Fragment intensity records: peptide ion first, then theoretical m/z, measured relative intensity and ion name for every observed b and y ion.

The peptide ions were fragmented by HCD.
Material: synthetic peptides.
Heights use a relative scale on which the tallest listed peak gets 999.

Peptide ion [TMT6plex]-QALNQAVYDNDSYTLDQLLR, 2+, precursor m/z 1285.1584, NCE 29
175.119=333 = y1, 358.229=500 = b1, 429.266=500 = b2, 529.346=999 = y4,
542.350=500 = b3, 656.393=333 = b4, 784.451=333 = b5, 855.489=500 = b6,
954.557=500 = b7, 1108.600=500 = y9, 1232.647=500 = b9, 1337.670=500 = y11,
1461.717=166 = b11, 1615.760=166 = y13

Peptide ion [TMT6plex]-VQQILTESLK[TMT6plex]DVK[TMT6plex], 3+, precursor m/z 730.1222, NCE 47
329.239=759 = b1, 376.276=579 = y1, 457.297=689 = b2, 474.318=260 = y4^2,
475.344=779 = y2, 530.860=40 = y5^2, 574.376=70 = y6^2, 585.356=999 = b3,
590.371=250 = y3, 638.897=20 = y7^2, 689.421=60 = y8^2, 698.440=500 = b4,
745.963=40 = y9^2, 811.524=250 = b5, 857.511=90 = b11^2, 912.572=110 = b6,
947.629=70 = y4, 1041.614=80 = b7, 1060.713=30 = y5, 1128.646=80 = b8,
1147.745=60 = y6, 1241.730=20 = b9, 1276.788=30 = y7, 1377.835=50 = y8,
1490.919=30 = y9

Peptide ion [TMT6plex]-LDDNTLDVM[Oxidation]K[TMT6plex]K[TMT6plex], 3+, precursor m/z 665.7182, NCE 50
343.254=310 = b1, 367.270=60 = y2^2, 376.276=430 = y1, 458.281=569 = b2,
573.308=999 = b3, 687.351=440 = b4, 733.534=50 = y2, 788.399=230 = b5,
901.483=70 = b6, 1016.510=460 = b7, 1115.578=40 = b8

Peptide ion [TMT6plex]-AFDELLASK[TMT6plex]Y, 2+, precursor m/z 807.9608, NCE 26
301.207=210 = b1, 448.276=130 = b2, 539.339=110 = y2, 563.303=999 = b3,
626.371=400 = y3, 692.345=340 = b4, 697.408=470 = y4, 717.424=989 = b9^2,
805.429=450 = b5, 810.492=390 = y5, 918.513=539 = b6, 923.576=290 = y6,
989.551=450 = b7, 1052.619=969 = y7, 1076.583=100 = b8, 1167.646=230 = y8,
1314.714=370 = y9

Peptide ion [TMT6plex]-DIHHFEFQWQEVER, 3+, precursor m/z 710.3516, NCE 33
175.119=180 = y1, 298.174=50 = b3^2, 304.162=40 = y2, 345.197=210 = b1,
366.703=659 = b4^2, 403.230=80 = y3, 440.237=280 = b5^2, 458.281=270 = b2,
504.759=529 = b6^2, 532.273=90 = y4, 578.293=190 = b7^2, 595.340=999 = b3,
642.322=230 = b8^2, 660.331=130 = y5, 699.328=20 = y10^2, 732.399=120 = b4,
735.362=40 = b9^2, 767.857=90 = y11^2, 799.391=30 = b10^2, 836.387=10 = y12^2,
846.410=260 = y6, 863.912=40 = b11^2, 879.467=20 = b5, 892.929=20 = y13^2,
974.469=130 = y7, 1008.510=20 = b6, 1121.537=180 = y8, 1250.580=190 = y9,
1397.648=140 = y10

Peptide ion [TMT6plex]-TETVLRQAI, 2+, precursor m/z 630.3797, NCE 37
132.102=170 = y1, 203.139=130 = y2, 331.218=210 = b1, 460.260=310 = b2,
465.285=779 = b6^2, 487.299=90 = y4, 529.314=240 = b7^2, 561.308=440 = b3,
564.832=240 = b8^2, 600.383=100 = y5, 660.377=999 = b4, 699.451=70 = y6,
773.461=430 = b5, 800.499=230 = y7, 929.541=210 = y8

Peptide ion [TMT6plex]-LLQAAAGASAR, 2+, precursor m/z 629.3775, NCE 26
175.119=799 = y1, 246.156=30 = y2, 333.188=60 = y3, 343.254=989 = b1,
404.225=30 = y4, 456.338=599 = b2, 461.247=130 = y5, 532.284=190 = y6,
584.397=460 = b3, 603.321=320 = y7, 655.434=310 = b4, 674.358=559 = y8,
726.471=300 = b5, 797.508=260 = b6, 802.417=649 = y9, 854.530=160 = b7,
915.501=999 = y10, 925.567=240 = b8, 1012.599=130 = b9, 1083.636=260 = b10

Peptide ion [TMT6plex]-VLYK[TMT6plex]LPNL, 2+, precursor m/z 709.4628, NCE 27
246.145=20 = y2, 329.239=450 = b1, 343.198=240 = y3, 442.323=230 = b2,
456.282=60 = y4, 481.826=180 = b4^2, 538.368=999 = b5^2, 586.894=30 = b6^2,
605.386=110 = b3, 643.915=380 = b7^2, 813.540=110 = y5, 962.644=50 = b4,
976.603=150 = y6, 1075.728=130 = b5, 1089.687=240 = y7

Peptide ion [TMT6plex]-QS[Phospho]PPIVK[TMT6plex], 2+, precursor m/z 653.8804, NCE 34
358.229=180 = b1, 376.276=210 = y1, 391.771=40 = y5^2, 475.344=130 = y2,
525.227=180 = b2, 588.428=40 = y3, 685.481=120 = y4, 782.534=999 = y5,
931.485=20 = b6, 949.532=10 = y6

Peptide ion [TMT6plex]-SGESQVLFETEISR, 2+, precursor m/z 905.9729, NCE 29
375.235=500 = y3, 503.266=999 = b3, 605.325=999 = y5, 817.425=999 = b6,
930.509=999 = b7, 994.520=500 = y8, 1206.620=500 = b9, 1308.679=500 = y11

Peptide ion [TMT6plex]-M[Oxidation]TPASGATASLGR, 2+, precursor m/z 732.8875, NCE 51
175.119=999 = y1, 232.140=280 = y2, 345.224=260 = y3, 377.206=250 = b1,
432.257=210 = y4, 478.253=100 = b2, 503.294=330 = y5, 604.341=90 = y6,
646.343=70 = b4, 675.378=70 = y7, 732.400=260 = y8, 733.375=30 = b5,
790.397=80 = b6, 819.432=150 = y9, 861.434=30 = b7, 890.469=120 = y10,
987.522=939 = y11, 1088.569=60 = y12